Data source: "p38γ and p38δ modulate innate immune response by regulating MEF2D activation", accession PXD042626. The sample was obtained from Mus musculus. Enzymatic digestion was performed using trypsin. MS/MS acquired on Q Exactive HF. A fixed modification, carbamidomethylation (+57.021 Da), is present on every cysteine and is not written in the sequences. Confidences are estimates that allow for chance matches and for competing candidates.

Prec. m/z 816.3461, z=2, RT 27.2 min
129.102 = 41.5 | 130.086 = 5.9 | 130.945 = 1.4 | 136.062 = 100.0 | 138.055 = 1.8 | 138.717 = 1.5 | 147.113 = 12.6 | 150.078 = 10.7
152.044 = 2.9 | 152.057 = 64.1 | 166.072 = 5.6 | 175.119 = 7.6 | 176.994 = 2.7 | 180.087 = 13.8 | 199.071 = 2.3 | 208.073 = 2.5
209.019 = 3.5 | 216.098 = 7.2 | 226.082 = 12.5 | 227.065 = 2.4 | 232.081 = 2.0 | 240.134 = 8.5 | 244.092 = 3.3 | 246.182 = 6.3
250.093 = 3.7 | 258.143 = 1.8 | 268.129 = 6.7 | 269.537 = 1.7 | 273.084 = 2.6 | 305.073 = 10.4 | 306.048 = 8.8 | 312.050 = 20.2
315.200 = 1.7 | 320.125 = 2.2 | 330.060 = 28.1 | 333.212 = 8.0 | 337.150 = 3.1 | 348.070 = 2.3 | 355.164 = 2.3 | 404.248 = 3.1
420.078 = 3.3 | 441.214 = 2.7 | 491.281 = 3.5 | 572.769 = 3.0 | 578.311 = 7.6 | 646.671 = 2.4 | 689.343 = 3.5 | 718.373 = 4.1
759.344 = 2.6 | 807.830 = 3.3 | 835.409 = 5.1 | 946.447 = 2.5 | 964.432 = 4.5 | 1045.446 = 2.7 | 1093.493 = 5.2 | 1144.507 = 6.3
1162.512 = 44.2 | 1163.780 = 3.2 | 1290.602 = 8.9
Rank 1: NEKS(ph)EEEQSSASVK
P(correct): 99%
PTMs: phosphorylation on S4; Elemental formula: C61H103N18O32P; Theoretical neutral mass: 1630.6723 Da; Cleavages seen: 9 of 13; Source protein: Heterogeneous nuclear ribonucleoproteins C1/C2 (Hnrnpc, Q9Z204); Position in protein: 238-251; Organism: Mus musculus; Residues the ladder does not order: N1-E2, K3-S4, E7-Q8
Fragment matches:
1162.512 → y11-H3PO4
129.102 → y1-H2O
147.113 → y1
226.082 → b2-H2O
1290.602 → y12-H3PO4
240.134 → ASV-H2O internal
333.212 → y3
578.311 → y6
216.098 → a2
246.182 → y2
130.086 → y1-NH3
1093.493 → y10
835.409 → y8
491.281 → y5
689.343 → y7-NH3
807.830 → precursor-NH3++
244.092 → b2
404.248 → y4
441.214 → b4-H3PO4
946.447 → y9-H2O
227.065 → b2-NH3
355.164 → b3-NH3
258.143 → ASV internal
315.200 → y3-H2O